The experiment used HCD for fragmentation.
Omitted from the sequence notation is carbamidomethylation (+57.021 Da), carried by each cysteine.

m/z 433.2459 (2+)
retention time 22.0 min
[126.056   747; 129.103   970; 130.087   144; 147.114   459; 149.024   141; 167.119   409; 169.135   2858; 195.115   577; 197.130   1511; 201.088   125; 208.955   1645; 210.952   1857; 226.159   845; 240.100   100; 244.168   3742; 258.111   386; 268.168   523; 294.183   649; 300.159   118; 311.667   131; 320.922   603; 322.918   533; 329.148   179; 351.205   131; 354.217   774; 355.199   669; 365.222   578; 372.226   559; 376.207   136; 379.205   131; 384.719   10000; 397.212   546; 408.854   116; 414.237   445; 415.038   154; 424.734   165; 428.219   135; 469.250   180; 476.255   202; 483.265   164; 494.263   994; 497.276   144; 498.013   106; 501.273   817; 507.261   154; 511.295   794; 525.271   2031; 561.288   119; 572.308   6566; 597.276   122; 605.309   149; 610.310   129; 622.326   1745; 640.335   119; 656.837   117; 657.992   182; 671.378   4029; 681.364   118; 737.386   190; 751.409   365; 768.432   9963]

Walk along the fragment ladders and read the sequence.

Precursor m/z 433.2459 at 2+ works out to 864.477 Da neutral mass.

The y-ion series, read from the C-terminus, with a start of 19.018 (water plus a proton):
y1 147.114: +128.096 = K
y2 244.168: +97.054 = P
y3 372.226: +128.058 = Q
y4 501.273: +129.047 = E
y5 572.308: +71.035 = A
y6 671.378: +99.070 = V
y7 768.432: +97.054 = P
What is left from the last y ion to MH+: 97.05 = P

b ions read from the N-terminal end; the starting point is a proton (1.007):
b2 195.115: +194.108 = possibly P + P
b3 294.183: +99.068 = V
b4 365.222: +71.039 = A
b5 494.263: +129.041 = E
b6 622.326: +128.063 = Q
From the last b ion up to MH+ less water: 225.15 = possibly K + P

Record: peptide PPVAEQPK, matched; mass 864.471 Da, calculated.

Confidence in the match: confident, 99%
Matched peaks: y7(2+) = 384.719, y7 = 768.432, y5 = 572.308, y6 = 671.378, y2 = 244.168, internal PV-CO = 169.135, internal PVAEQ = 525.271, b6 = 622.326, internal PV = 197.130, b5 = 494.263, y1-H2O = 129.103, y2-H2O = 226.159, y4 = 501.273, y3-H2O = 354.217, y3-NH3 = 355.199, b3 = 294.183, b4 = 365.222, b2 = 195.115, y3 = 372.226, internal PVAE = 397.212, internal PVA = 268.168, y1 = 147.114, a2 = 167.119, internal EQ = 258.111, y7-NH3 = 751.409, b5-H2O = 476.255, internal AEQ = 329.148, parent-NH3(2+) = 424.734, y4-H2O = 483.265, y1-NH3 = 130.087, y7-NH3(2+) = 376.207, internal VAEQ = 428.219, internal AE = 201.088, internal VAE = 300.159, internal EQ-H2O = 240.100